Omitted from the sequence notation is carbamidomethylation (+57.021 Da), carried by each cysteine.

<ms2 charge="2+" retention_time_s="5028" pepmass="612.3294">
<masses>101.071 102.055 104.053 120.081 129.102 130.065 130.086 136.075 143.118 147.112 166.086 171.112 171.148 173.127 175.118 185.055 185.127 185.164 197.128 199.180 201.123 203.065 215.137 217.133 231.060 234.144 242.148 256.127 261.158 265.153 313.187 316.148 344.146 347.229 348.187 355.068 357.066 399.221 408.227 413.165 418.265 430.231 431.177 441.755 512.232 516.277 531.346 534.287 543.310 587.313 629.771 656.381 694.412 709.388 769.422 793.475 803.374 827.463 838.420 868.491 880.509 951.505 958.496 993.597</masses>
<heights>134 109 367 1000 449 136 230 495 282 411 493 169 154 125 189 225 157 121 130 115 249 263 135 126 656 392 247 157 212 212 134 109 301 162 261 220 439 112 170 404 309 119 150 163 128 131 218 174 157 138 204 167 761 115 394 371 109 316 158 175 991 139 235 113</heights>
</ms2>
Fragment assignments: 147.112 (y1 +K) | 234.144 (y2 +S) | 347.229 (y3 +I) | 418.265 (y4 +A) | 531.346 (y5 +L) | 694.412 (y6 +Y) | 793.475 (y7 +V) | 880.509 (y8 +S) | 993.597 (y9 +L) | 231.060 (b2 +DD) | 344.146 (b3 +L) | 431.177 (b4 +S) | 129.102 (y1-H2O) | 130.086 (y1-NH3) | 413.165 (b4-H2O) | 512.232 (b5-H2O) | 203.065 (a2) | 316.148 (a3) | 136.075 (imm(Y))
Candidate: DDLSVYLAISK, confident, 99%
Calculated monoisotopic mass: 1222.6445 Da | Explained intensity: 42% | Backbone bonds with an ion: 9 of 10 | From protein: Translation elongation factor EF1B beta/delta subunit guanine nucleotide exchange domain-containing protein (MARPO_0064s0033, A0A2R6WR75) | Protein positions: 35-45 | Protein's organism: Marchantia polymorpha | Observed mass: 1222.644 Da | Residues whose order the peaks leave open: none

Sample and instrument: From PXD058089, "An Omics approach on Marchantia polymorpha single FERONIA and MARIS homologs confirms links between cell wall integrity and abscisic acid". The specimen is from Marchantia polymorpha. Conditions of this sample: run type: fraction series; material: thallus with rhizoids; pooled conditions: Tak-1, Tak-2, Mpfer-1, Mpmri-1; extract: strong cation exchange fractionation; fraction: SCX fraction 6. Digestion: trypsin. Mass spectrometer: Q Exactive Plus. Fragmentation method: HCD.